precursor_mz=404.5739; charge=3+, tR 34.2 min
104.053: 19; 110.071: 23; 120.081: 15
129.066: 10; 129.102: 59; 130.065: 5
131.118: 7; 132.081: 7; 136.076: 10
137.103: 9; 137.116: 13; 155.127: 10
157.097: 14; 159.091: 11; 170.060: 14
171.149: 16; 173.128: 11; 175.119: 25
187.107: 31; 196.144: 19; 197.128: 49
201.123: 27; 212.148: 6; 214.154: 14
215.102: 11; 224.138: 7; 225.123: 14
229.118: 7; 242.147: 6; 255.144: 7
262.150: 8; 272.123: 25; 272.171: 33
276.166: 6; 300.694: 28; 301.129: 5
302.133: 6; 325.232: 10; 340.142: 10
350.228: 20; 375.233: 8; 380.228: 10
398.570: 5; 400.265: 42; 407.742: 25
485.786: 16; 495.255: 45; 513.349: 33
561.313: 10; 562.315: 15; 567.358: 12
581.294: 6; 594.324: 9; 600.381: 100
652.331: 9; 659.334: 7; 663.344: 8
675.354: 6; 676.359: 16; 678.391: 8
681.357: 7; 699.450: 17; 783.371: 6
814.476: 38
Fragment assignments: [(175.12, "y1"), (272.17, "y2"), (400.27, "y3"), (513.35, "y4"), (600.38, "y5"), (300.69, "y5^2"), (699.45, "y6"), (350.23, "y6^2"), (814.48, "y7"), (407.74, "y7^2"), (485.79, "y9^2"), (242.15, "b2"), (255.14, "y2-NH3"), (224.14, "b2-H2O"), (225.12, "b2-NH3"), (380.23, "b4-H2O"), (495.26, "b5-H2O"), (594.32, "b6-H2O"), (681.36, "b7-H2O"), (214.15, "a2"), (398.57, "precursor-H2O^3"), (129.10, "int GV-CO"), (157.10, "int GV"), (173.13, "int SI-CO"), (187.11, "int VS"), (201.12, "int SI"), (215.10, "int VD"), (272.12, "int GVD"), (302.13, "int DVS")]
Hits:
- QLGVDVSIKPR - 0.99
Modifications: none
Calculated monoisotopic mass: 1210.7034 Da
Mass error: -2.9 ppm
Intensity explained: 63%
Bonds covered: 8 of 10
Source protein: Claspin (CLSPN, Q9HAW4)
Protein positions: 499-509
Protein's organism: Homo sapiens
Observed mass: 1210.700 Da

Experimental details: Sample species: Homo sapiens. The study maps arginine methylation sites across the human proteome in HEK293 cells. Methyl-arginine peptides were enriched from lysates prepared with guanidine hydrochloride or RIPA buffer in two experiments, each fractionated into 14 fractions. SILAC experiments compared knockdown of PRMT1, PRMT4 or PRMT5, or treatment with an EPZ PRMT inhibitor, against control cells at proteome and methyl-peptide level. Sample details: strain: HEK293; material: cells; extract: total proteome; method: SILAC labelling; fraction: 01. The proteins underwent trypsin digestion. The fragmentation method was HCD.